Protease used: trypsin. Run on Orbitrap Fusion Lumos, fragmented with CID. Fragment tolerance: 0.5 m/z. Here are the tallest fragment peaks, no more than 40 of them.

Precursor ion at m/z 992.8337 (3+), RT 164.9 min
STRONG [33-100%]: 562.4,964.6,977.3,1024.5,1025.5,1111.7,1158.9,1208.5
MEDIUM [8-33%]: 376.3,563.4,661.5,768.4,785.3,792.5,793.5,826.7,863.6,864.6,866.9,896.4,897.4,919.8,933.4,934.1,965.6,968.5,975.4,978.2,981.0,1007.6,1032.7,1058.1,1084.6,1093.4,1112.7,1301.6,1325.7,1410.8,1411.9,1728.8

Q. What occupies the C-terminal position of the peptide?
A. Residue: lysine (K).

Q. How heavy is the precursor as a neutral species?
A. It is 2975.479 Da, since (m/z − 1.00728) × 3 gives that value.

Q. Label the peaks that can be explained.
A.
376.3 y1
562.4 y2
563.4 y2 iso1
661.5 y3
768.4 b4
792.5 y4
793.5 y4 iso1
826.7 y13²⁺
863.6 y5
864.6 y5 iso1
896.4 b5
897.4 b5 iso1
933.4 b15²⁺
964.6 y6
965.6 y6 iso1
977.3 y16²⁺
1024.5 b6
1025.5 b6 iso1
1093.4 b18²⁺
1111.7 y7
1112.7 y7 iso1
1158.9 b19²⁺
1208.5 b20²⁺
1301.6 b21²⁺
1325.7 b9
1728.8 b14

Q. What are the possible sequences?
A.
1) [TMT6plex]-NYNFQQPGFTSGTGHFTAMVWK[TMT6plex] [99%]

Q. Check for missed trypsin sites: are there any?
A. Missed cleavages: none.